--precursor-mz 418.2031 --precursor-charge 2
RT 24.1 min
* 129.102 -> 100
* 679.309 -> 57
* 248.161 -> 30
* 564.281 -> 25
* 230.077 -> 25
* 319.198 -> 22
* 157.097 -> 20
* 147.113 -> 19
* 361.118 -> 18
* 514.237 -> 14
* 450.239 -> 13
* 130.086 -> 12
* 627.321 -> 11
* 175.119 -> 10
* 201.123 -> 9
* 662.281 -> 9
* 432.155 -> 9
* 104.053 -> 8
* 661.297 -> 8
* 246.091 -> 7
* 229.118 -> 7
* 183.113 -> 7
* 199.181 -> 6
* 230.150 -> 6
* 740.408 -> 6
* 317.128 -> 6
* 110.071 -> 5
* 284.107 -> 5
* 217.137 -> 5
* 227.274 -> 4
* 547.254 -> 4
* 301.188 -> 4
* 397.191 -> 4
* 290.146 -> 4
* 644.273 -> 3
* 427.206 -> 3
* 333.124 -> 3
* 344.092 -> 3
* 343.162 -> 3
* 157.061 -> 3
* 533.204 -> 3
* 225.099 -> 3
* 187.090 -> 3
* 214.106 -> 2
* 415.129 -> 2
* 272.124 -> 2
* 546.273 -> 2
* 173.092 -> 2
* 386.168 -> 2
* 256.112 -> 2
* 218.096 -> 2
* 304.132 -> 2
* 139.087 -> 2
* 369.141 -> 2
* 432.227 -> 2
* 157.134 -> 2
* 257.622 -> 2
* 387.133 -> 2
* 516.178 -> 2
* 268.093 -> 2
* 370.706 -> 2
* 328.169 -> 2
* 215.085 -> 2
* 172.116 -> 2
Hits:
1. [Carbamyl]-LDNMATK (prob. 80%)
Precursor neutral mass: 834.392 Da
Fragment annotation: immonium M 104.053; a1 129.102; y1-NH3 130.086; y1 147.113; b1 157.097; internal AT 173.092; internal NM-CO 218.096; internal DN 230.077; y2-H2O 230.150; internal NM 246.091; y2 248.161; b2 272.124; y3-H2O 301.188; internal MAT 304.132; internal NMA 317.128; y3 319.198; internal DNM 361.118; b3-NH3 369.141; b3 386.168; internal DNMA 432.155; y4-H2O 432.227; y4 450.239; y5-H2O 546.273; y5-NH3 547.254; y5 564.281; y6-H2O 661.297; y6-NH3 662.281; y6 679.309

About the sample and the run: The sample was digested using trypsin. Fragmentation type: HCD.